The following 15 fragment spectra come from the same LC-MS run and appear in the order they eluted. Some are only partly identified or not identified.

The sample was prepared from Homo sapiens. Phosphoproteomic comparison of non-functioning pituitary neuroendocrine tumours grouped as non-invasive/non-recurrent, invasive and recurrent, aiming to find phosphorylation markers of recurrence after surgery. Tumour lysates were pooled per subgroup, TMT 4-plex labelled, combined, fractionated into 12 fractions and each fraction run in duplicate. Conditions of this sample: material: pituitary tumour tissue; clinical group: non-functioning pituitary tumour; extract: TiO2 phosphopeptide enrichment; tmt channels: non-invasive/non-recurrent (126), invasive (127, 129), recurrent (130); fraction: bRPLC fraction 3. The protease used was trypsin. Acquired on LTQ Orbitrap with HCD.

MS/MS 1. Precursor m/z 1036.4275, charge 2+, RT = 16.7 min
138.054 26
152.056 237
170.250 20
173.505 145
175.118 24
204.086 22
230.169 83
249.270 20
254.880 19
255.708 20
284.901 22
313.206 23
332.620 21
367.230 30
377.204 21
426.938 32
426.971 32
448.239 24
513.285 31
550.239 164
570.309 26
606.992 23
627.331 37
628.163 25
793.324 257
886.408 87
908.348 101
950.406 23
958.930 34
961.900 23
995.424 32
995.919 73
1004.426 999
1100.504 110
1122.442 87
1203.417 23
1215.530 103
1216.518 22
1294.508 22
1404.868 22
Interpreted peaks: 175.118 (y1) | 550.239 (y5) | 793.324 (y8) | 908.348 (y9) | 1122.442 (y11) | 377.204 (b1) | 448.239 (b2) | 950.406 (b8) | 513.285 (b3-CH4SO) | 570.309 (b4-CH4SO) | 627.331 (b5-CH4SO) | 886.408 (b8-CH4SO) | 1100.504 (b10-CH4SO) | 1215.530 (b11-CH4SO) | 1004.426 (parent-CH4SO 2+) | 230.169 (tag ion)
Putative peptide: (tmt)-M(ox)AEGGSGDVDDAGDC(cam)SGAR (probable)
Theoretical neutral mass: 2070.8422 Da

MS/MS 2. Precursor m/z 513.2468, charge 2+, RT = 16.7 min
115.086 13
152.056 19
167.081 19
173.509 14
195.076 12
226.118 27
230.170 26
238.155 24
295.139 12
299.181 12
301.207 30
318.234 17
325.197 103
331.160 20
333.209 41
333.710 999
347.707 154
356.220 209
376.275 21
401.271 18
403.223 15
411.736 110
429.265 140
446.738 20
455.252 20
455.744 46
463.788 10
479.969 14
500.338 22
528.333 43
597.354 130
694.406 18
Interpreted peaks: 331.160 (y3) | 301.207 (b1) | 429.265 (b2) | 528.333 (b3) | 597.354 (b4-H3PO4) | 694.406 (b5-H3PO4) | 401.271 (a2) | 500.338 (a3) | 230.170 (tag ion)
Putative peptide: (tmt)-AQVS(ph)PQS (confident)
Theoretical neutral mass: 1024.4793 Da

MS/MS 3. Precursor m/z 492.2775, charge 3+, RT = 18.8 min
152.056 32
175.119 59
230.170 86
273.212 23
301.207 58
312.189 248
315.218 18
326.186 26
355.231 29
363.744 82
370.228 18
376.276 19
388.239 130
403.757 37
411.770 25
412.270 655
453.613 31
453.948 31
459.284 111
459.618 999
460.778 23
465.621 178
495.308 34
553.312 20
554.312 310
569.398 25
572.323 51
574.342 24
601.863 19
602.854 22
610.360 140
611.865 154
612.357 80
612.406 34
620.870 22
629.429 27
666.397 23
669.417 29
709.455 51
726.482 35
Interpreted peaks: 175.119 (y1) | 629.429 (y3) | 315.218 (y3 2+) | 726.482 (y4) | 363.744 (y4 2+) | 412.270 (y5 2+) | 301.207 (b1) | 388.239 (b2) | 612.406 (y3-NH3) | 709.455 (y4-NH3) | 355.231 (y4-NH3 2+) | 403.757 (y5-NH3 2+) | 495.308 (y7-H3PO4 2+) | 370.228 (b2-H2O) | 554.312 (b4-H3PO4) | 601.863 (b8-H3PO4 2+) | 273.212 (a1) | 459.618 (parent-H3PO4 3+) | 230.170 (tag ion)
Putative peptide: (tmt)-ASPS(ph)PPPK(tmt)R (confident)
Theoretical neutral mass: 1473.8111 Da

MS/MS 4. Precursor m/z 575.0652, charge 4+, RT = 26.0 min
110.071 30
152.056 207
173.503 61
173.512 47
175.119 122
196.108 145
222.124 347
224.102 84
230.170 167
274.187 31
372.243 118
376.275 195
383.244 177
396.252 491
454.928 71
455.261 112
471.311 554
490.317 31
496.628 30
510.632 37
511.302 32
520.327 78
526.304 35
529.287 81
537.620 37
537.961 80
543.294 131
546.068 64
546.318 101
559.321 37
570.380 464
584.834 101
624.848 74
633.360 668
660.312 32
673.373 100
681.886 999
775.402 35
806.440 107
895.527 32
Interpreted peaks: 175.119 (y1) | 895.527 (y5) | 584.834 (y8 2+) | 633.360 (y9 2+) | 681.886 (y10 2+) | 454.928 (y10 3+) | 372.243 (b2) | 471.311 (b3) | 570.380 (b4) | 624.848 (y9-NH3 2+) | 673.373 (y10-NH3 2+) | 110.071 (immonium H) | 230.170 (tag ion) | 455.261 (y10 3+ isotope)
Putative peptide: (tmt)-AAVVTS(ph)PPPTTAPHK(tmt)ER (probable)
Theoretical neutral mass: 2296.2346 Da

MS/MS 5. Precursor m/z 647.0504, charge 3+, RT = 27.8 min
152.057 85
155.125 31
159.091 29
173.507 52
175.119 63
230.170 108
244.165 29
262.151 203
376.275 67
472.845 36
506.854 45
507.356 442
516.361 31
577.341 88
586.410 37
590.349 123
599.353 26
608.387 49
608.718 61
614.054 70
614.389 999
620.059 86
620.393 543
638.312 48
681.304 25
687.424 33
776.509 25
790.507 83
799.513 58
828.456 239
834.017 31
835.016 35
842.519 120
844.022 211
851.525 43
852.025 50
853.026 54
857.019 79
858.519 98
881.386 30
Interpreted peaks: 175.119 (y1) | 262.151 (y2) | 828.456 (y7) | 472.845 (b2 2+) | 507.356 (b3-H3PO4 2+) | 790.507 (b8-H3PO4 2+) | 834.017 (b9-H3PO4 2+) | 614.389 (parent-H3PO4 3+) | 230.170 (tag ion)
Putative peptide: (tmt)-K(tmt)K(tmt)S(ph)PIINESR (probable)
Theoretical neutral mass: 1938.1272 Da

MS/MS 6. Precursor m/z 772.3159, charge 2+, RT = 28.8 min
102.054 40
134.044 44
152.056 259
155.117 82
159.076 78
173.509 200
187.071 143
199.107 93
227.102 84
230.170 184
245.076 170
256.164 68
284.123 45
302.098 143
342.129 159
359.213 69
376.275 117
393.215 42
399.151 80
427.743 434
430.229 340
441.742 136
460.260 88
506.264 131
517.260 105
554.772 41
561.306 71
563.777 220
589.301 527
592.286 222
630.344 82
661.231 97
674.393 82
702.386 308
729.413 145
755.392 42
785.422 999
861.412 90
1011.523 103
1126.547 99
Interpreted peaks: 134.044 (y1) | 661.231 (y6) | 359.213 (b1) | 460.260 (b2) | 589.301 (b3) | 702.386 (b4) | 245.076 (y2-H2O) | 302.098 (y3-H2O) | 785.422 (b5-H3PO4) | 1011.523 (b7-H3PO4) | 1126.547 (b8-H3PO4) | 561.306 (a3) | 674.393 (a4) | 159.076 (internal GE-CO) | 187.071 (internal GE) | 199.107 (internal PE-CO) | 227.102 (internal PE) | 342.129 (internal PED) | 399.151 (internal PEDG) | 102.054 (immonium E) | 230.170 (tag ion)
Putative peptide: (tmt)-ETEIT(ph)PEDGED (confident)
Theoretical neutral mass: 1542.6177 Da

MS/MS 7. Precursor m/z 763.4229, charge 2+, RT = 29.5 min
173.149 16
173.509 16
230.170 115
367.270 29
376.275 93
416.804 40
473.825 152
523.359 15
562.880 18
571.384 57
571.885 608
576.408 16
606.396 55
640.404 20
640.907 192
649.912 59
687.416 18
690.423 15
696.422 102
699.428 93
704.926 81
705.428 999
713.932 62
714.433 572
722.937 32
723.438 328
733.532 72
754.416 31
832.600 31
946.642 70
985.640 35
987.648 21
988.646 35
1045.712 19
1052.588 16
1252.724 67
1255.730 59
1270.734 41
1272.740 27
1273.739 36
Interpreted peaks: 376.275 (y1) | 733.532 (y2) | 832.600 (y3) | 946.642 (y4) | 473.825 (y4 2+) | 1045.712 (y5) | 523.359 (y5 2+) | 571.885 (y6 2+) | 606.396 (y7-H3PO4 2+) | 649.912 (y8-H3PO4 2+) | 1052.588 (b8-H3PO4) | 714.433 (parent-H3PO4 2+) | 754.416 (parent-H2O 2+) | 230.170 (tag ion)
Putative peptide: (ac)-SSS(ph)PVNVK(tmt)K(tmt) (confident)
Theoretical neutral mass: 1524.8319 Da

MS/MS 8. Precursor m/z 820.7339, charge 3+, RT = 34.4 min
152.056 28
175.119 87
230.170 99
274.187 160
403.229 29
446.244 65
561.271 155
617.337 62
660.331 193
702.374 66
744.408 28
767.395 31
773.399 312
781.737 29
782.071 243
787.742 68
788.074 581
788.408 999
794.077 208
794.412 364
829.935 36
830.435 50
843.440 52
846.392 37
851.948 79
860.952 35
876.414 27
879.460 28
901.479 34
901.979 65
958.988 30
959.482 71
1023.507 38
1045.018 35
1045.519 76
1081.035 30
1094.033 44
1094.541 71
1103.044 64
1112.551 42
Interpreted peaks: 175.119 (y1) | 274.187 (y2) | 403.229 (y3) | 846.392 (y7) | 959.482 (y8) | 446.244 (b2) | 561.271 (b3) | 876.414 (b6) | 617.337 (b7 2+) | 901.479 (y14-H3PO4 2+) | 958.988 (y15-H3PO4 2+) | 702.374 (b9-H3PO4 2+) | 851.948 (b12-H3PO4 2+) | 1045.018 (b15-H3PO4 2+) | 788.074 (parent-H3PO4 3+) | 230.170 (tag ion) | 788.408 (parent-H3PO4 3+ isotope) | 901.979 (y14-H3PO4 2+ isotope) | 1045.519 (b15-H3PO4 2+ isotope)
Putative peptide: (tmt)-TDDVSEK(tmt)TS(ph)LADQEEVR (likely); alternatively (tmt)-TDDVSEK(tmt)T(ph)SLADQEEVR (unlikely)
The fragments leave the site open.

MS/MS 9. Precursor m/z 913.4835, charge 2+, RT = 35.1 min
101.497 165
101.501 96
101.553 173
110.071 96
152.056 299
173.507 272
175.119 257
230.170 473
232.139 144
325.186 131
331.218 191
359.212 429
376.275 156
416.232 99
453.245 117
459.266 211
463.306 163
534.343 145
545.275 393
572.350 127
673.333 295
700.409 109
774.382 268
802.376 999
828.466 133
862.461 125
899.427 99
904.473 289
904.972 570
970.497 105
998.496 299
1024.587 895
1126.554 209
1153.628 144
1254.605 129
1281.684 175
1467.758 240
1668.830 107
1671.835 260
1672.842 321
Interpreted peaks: 175.119 (y1) | 232.139 (y2) | 459.266 (y5) | 572.350 (y6) | 700.409 (y7) | 828.466 (y8) | 1024.587 (y10) | 1153.628 (y11) | 1281.684 (y12) | 1467.758 (y14) | 359.212 (b1) | 416.232 (b2) | 545.275 (b3) | 673.333 (b4) | 802.376 (b5) | 899.427 (b6) | 998.496 (b7) | 1126.554 (b8) | 1254.605 (b9) | 331.218 (a1) | 774.382 (a5) | 970.497 (a7) | 904.473 (parent-H2O 2+) | 904.972 (parent-NH3 2+) | 325.186 (internal PVQ) | 453.245 (internal PVQQ) | 230.170 (tag ion)
Putative peptide: (tmt)-EGEQEPVQQLGAVGR (confident)
Theoretical neutral mass: 1824.9533 Da

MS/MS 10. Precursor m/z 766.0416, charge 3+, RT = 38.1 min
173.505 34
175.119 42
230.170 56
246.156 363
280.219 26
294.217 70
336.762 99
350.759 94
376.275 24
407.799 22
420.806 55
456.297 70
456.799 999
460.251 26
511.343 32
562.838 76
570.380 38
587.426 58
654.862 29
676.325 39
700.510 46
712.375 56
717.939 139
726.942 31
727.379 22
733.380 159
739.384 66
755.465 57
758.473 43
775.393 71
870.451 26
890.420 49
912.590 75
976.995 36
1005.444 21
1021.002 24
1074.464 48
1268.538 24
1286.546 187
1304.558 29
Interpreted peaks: 175.119 (y1) | 246.156 (y2) | 460.251 (y4) | 676.325 (y6) | 775.393 (y7) | 890.420 (y8) | 1005.444 (y9) | 587.426 (b1) | 294.217 (b1 2+) | 700.510 (b2) | 350.759 (b2 2+) | 912.590 (b4) | 456.799 (b4 2+) | 562.838 (b6 2+) | 1074.464 (y10-H3PO4) | 1286.546 (y12-H3PO4) | 654.862 (b8-H3PO4 2+) | 712.375 (b9-H3PO4 2+) | 976.995 (b14-H3PO4 2+) | 733.380 (parent-H3PO4 3+) | 230.170 (tag ion)
Putative peptide: (tmt)-K(tmt)IPDPDS(ph)DDVSEVDAR (confident)
Theoretical neutral mass: 2295.1037 Da

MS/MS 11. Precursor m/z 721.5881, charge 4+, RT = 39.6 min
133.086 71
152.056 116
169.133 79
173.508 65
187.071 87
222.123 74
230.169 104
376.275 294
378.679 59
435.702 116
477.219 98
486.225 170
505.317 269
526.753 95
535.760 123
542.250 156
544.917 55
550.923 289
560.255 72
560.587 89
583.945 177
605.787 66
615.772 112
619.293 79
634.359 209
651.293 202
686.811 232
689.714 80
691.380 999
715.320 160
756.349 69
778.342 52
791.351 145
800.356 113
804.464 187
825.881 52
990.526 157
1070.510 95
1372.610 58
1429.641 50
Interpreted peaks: 376.275 (y1) | 505.317 (y2) | 634.359 (y3) | 691.380 (y4) | 804.464 (y5) | 990.526 (y7) | 619.293 (b3) | 756.349 (b4) | 378.679 (b4 2+) | 435.702 (b5 2+) | 486.225 (b6 2+) | 1070.510 (b7) | 535.760 (b7 2+) | 615.772 (b8 2+) | 651.293 (b9 2+) | 1372.610 (b10) | 686.811 (b10 2+) | 1429.641 (b11) | 715.320 (b11 2+) | 477.219 (b6-H2O 2+) | 526.753 (b7-H2O 2+) | 800.356 (b13-H3PO4 2+) | 187.071 (internal GE) | 230.169 (tag ion)
Putative peptide: (tmt)-EMEHNTVC(cam)AAGTS(ph)PVGEIGEEK(tmt) (probable); alternatively (tmt)-EMEHNTVC(cam)AAGT(ph)SPVGEIGEEK(tmt) (unlikely)
The fragments leave the site open.
Theoretical neutral mass: 2882.3233 Da

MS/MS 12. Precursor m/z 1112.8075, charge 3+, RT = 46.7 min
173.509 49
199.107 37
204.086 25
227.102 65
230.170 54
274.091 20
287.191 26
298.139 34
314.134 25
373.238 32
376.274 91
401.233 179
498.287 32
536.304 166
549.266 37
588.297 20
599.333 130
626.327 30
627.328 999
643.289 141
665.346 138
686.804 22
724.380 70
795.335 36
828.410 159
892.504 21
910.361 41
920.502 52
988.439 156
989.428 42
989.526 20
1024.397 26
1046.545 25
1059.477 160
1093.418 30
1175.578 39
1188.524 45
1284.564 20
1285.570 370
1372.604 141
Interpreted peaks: 376.274 (y1) | 536.304 (y2) | 665.346 (y3) | 828.410 (y4) | 988.439 (y5) | 1059.477 (y6) | 1188.524 (y7) | 1285.570 (y8) | 643.289 (y8 2+) | 1372.604 (y9) | 686.804 (y9 2+) | 287.191 (b1) | 401.233 (b2) | 498.287 (b3) | 627.328 (b4) | 724.380 (b5) | 920.502 (b7) | 989.526 (b8-H3PO4) | 1046.545 (b9-H3PO4) | 1175.578 (b10-H3PO4) | 373.238 (a2) | 599.333 (a4) | 892.504 (a7) | 199.107 (internal PE-CO) | 227.102 (internal PE) | 298.139 (internal PEA) | 314.134 (internal SPE) | 230.170 (tag ion)
Putative peptide: (tmt)-GNPEPPVS(ph)GEM(ox)DDNSLSPEAC(cam)YEC(cam)K(tmt) (confident)
Theoretical neutral mass: 3335.4075 Da

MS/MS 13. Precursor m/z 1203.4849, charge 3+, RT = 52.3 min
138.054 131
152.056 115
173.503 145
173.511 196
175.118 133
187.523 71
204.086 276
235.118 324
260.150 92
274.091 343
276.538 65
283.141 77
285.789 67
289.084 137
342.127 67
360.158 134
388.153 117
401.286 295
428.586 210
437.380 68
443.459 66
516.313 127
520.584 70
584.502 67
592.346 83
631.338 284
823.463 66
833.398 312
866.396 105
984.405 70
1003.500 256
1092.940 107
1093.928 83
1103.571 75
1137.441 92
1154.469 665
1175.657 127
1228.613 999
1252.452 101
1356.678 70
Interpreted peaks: 175.118 (y1) | 401.286 (y3) | 516.313 (y4) | 631.338 (y5) | 833.398 (y7) | 1003.500 (y9) | 1228.613 (y11) | 1356.678 (y12) | 289.084 (b2) | 388.153 (b3) | 1252.452 (b10) | 1154.469 (b10-H3PO4) | 360.158 (a3) | 235.118 (internal PH) | 283.141 (internal PQG) | 342.127 (internal PED)
Putative peptide: (ac)-MDVAES(ph)PERDPHS(ph)PEDEEQPQGLSDDDILR (probable)
Theoretical neutral mass: 3607.4335 Da

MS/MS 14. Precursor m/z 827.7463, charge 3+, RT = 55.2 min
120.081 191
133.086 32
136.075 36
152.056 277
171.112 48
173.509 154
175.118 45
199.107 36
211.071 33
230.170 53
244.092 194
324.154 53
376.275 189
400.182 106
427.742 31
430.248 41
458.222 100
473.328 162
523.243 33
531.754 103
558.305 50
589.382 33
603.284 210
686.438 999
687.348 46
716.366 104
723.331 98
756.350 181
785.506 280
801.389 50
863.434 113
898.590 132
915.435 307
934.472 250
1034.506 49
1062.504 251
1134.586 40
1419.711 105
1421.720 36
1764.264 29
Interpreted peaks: 175.118 (y1) | 603.284 (y5) | 716.366 (y6) | 863.434 (y7) | 934.472 (y8) | 1134.586 (y10) | 1419.711 (y13) | 430.248 (b2) | 558.305 (b3) | 687.348 (b4) | 801.389 (b5) | 915.435 (b6) | 1062.504 (b7) | 1034.506 (a7) | 120.081 (immonium F) | 230.170 (tag ion)
Putative peptide: (tmt)-AEQENNFPTSSIAFLGQNER (confident)
Theoretical neutral mass: 2480.2135 Da

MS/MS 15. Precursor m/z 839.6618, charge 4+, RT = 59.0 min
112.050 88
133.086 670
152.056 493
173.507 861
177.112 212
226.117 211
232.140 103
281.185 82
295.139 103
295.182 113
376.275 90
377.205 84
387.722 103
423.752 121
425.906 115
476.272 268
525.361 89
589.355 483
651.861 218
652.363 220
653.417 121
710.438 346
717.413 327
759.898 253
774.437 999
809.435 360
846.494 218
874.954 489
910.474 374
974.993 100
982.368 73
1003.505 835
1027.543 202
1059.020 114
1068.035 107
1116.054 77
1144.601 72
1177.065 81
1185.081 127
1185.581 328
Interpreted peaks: 232.140 (y2) | 846.494 (y5) | 423.752 (y5 2+) | 651.861 (y9 2+) | 759.898 (y11 2+) | 809.435 (y12 2+) | 874.954 (y13 2+) | 910.474 (y14 2+) | 974.993 (y15 2+) | 1003.505 (y16 2+) | 1116.054 (y18 2+) | 377.205 (b1) | 476.272 (b2) | 589.355 (b3) | 717.413 (b4) | 774.437 (b5) | 1059.020 (y17-NH3 2+) | 525.361 (b3-CH4SO) | 653.417 (b4-CH4SO) | 710.438 (b5-CH4SO) | 1027.543 (b8-H3PO4) | 226.117 (internal PQ) | 652.363 (y9 2+ isotope)
Putative peptide: (tmt)-M(ox)VIQGPSS(ph)PQGEAMVTDVLEDQK(tmt)EGR (likely); alternatively (tmt)-M(ox)VIQGPS(ph)SPQGEAMVTDVLEDQK(tmt)EGR (unlikely)
The fragments leave the site open.